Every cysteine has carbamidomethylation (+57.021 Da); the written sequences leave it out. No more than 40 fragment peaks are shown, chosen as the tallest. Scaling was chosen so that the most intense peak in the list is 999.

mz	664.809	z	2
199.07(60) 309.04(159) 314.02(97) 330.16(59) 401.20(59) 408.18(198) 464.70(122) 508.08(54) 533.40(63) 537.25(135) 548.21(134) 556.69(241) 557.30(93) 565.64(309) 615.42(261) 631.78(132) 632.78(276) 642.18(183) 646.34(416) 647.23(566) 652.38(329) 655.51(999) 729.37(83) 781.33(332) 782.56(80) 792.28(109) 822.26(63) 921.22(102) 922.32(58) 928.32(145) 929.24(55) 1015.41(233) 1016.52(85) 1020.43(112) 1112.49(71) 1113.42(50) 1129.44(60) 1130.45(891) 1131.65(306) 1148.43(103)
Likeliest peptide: VVDSM[+15.9949]EDEVQR[+6.0201], probability 99%
Elemental formula: C46[13C]6H87N15O23S | Bonds covered: 10 of 10 | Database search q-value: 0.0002 | Species: Homo sapiens | Residues whose order the peaks leave open: none
Marked peaks: 309.04 is y_2, 408.18 is y_3, 537.25 is y_4, 652.38 is y_5, 781.33 is y_6, 928.32 is y_7, 464.70 is y_7++, 1015.41 is y_8, 508.08 is y_8++, 1130.45 is y_9, 565.64 is y_9++, 615.42 is y_10++, 199.07 is b_2, 314.02 is b_3, 401.20 is b_4, 548.21 is b_5, 792.28 is b_7, 921.22 is b_8, 1020.43 is b_9, 1148.43 is b_10, 1112.49 is y_9-H2O, 556.69 is y_9-H2O++, 655.51 is p-H2O++, 922.32 is b_8 iso1, 929.24 is y_7 iso1, 1016.52 is y_8 iso1, 1131.65 is y_9 iso1

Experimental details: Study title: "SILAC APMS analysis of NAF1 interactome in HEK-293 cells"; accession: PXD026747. The specimen is from Homo sapiens. Experimental condition: strain: Flp-In T-REx 293; material: cells; time: 3 h induction. The peptides come from proteins digested with trypsin. The instrument used was LTQ Orbitrap Elite. The fragment scans are low resolution (about ±0.5 m/z).